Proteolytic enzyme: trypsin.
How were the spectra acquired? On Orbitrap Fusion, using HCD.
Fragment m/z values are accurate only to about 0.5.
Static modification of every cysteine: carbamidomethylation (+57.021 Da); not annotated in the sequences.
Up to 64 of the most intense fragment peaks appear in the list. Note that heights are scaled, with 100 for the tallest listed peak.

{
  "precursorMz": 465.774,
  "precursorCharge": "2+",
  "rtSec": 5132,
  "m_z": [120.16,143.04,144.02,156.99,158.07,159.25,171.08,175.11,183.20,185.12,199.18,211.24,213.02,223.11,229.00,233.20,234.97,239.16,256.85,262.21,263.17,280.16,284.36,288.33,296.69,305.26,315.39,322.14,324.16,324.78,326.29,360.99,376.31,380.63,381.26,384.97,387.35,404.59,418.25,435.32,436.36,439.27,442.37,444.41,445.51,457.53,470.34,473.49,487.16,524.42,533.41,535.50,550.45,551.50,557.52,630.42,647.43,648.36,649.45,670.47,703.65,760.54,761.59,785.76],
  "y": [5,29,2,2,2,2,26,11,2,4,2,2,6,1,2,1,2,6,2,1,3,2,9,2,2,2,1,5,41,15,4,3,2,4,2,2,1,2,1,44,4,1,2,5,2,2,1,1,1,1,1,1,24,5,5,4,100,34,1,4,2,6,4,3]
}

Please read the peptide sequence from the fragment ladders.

Precursor m/z = 465.774, charge = 2+, neutral mass = 929.533 Da.

y ions, from the C-terminus, starting at water plus a proton (19.018):
y1 175.11: +156.09 = R
y2 322.14: +147.03 = F
y3 435.32: +113.18 = L/I
y4 550.45: +115.13 = D
y5 647.43: +96.98 = P
y6 760.54: +113.11 = L/I
From the last y ion up to MH+: 170.00 = a gap that could be A + V, or G + L/I

b ladder, starting at 1.007 for a proton, read from the N-terminus:
b2 171.08: +170.07 = a gap that could be A + V, or G + L/I
b3 284.36: +113.28 = L/I

Sequence with mass gaps: [gap 170.07]LPDLFR. Read L as L or I.

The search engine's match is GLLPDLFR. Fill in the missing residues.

170.07: GL, 170.106 by calculation
Peptide mass: 929.533 Da (calculated).

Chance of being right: 99%
Fragment matches:
* 120.16 = immonium F
* 143.04 = a2
* 158.07 = y1-NH3
* 171.08 = b2
* 175.11 = y1
* 284.36 = b3
* 322.14 = y2
* 324.16 = y5++
* 435.32 = y3
* 436.36 = y3 iso1
* 550.45 = y4
* 551.50 = y4 iso1
* 630.42 = y5-NH3
* 647.43 = y5
* 648.36 = y5 iso1
* 760.54 = y6